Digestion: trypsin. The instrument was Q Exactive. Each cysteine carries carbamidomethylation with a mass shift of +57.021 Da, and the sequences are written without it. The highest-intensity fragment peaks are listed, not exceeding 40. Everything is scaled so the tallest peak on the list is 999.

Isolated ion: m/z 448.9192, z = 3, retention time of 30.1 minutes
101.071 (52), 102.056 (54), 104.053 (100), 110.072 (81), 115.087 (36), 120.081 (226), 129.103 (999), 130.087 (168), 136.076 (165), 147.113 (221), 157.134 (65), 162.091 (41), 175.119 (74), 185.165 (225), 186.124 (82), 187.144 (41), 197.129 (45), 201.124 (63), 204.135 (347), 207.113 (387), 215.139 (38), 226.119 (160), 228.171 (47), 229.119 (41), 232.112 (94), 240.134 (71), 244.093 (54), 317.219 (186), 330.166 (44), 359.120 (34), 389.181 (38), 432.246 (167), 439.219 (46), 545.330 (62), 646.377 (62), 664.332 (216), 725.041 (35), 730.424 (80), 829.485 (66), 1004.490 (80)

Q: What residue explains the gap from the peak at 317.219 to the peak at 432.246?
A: The match is aspartate (D): gap 115.027, residue mass 115.027.

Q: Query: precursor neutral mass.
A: (m/z − 1.00728) × 3 = 1343.736 Da.

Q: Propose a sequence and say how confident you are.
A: IVKNEDTLDLGK (confidence 99%)

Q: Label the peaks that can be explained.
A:
y1-H2O	129.103
y2	204.135
a2	185.165
y1	147.113
y3	317.219
y1-NH3	130.087
y4	432.246
y2-H2O	186.124
y9	1004.490
y5	545.330
y6	646.377
Imm-E	102.056
int(DTL)	330.166
int(NED)	359.120